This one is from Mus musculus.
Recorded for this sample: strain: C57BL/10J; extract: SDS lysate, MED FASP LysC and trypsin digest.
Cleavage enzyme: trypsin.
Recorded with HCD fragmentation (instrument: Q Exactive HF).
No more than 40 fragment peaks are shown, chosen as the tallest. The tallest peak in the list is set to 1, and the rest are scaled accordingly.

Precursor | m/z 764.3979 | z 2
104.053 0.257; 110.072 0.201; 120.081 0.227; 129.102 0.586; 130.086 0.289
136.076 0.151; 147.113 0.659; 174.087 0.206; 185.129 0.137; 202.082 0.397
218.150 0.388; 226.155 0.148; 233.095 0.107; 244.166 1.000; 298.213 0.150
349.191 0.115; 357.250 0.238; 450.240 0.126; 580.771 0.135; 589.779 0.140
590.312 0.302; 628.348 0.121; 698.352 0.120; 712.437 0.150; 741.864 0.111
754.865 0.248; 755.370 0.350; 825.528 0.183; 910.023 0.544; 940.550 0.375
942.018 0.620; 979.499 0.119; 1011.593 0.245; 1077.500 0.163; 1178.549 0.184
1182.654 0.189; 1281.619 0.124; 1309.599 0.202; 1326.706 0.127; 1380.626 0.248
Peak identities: 147.11 is y1+; 244.17 is y2+; 357.25 is y3+; 712.44 is y6+; 825.53 is y7+; 940.55 is y8+; 1011.59 is y9+; 1182.65 is y11+; 1326.71 is y13+; 202.08 is b2+; 129.10 is y1-H2O+; 130.09 is y1-NH3+; 226.16 is y2-H2O+; 174.09 is a2+
Rank 1: NSGSGNADLQNLLPK
Match confidence: highly likely, 90%
Formula: C63H106N20O24; Monoisotopic mass: 1526.7689 Da; Error: +8.1 ppm; Bonds covered: 9 of 14; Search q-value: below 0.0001; From protein: Triple functional domain protein (Trio, Q0KL02); Location: 296-310; Organism: Mus musculus; Neutral mass: 1526.781 Da; Residues whose order the peaks leave open: N1-S2, G3-S4, G5-N6, Q10-L12